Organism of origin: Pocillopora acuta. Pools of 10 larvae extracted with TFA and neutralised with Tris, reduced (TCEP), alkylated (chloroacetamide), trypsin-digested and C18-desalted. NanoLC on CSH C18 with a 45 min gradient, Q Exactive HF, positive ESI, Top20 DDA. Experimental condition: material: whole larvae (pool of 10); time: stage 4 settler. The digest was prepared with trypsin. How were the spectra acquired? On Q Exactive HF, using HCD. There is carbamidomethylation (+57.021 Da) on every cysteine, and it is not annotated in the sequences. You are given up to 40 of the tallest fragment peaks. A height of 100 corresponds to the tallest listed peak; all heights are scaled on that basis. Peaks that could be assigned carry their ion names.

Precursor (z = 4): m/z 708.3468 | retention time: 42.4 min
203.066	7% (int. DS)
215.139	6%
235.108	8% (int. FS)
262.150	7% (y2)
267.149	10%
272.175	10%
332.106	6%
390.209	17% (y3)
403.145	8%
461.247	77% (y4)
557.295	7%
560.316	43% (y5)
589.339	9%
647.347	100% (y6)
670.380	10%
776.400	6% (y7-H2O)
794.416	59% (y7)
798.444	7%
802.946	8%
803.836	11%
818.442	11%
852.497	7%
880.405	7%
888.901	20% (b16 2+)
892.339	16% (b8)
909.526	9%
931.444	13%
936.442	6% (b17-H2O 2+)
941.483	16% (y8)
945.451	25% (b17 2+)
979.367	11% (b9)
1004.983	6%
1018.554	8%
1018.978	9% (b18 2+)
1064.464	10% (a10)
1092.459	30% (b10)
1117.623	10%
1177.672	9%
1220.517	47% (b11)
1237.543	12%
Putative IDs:
#1 FADRDGDDSIQKEELGLFFSVAQSR | 0.99
Modifications: none | Elemental formula: C123H188N34O43 | Share of listed intensity explained: 74% | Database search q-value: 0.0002 | From protein: EF-hand domain-containing protein (PMEA_00028689, A0AAU9VWE7) | Position in protein: 500-524 | Order not shown by the fragments: F1-D8, K12-G16, S24-R25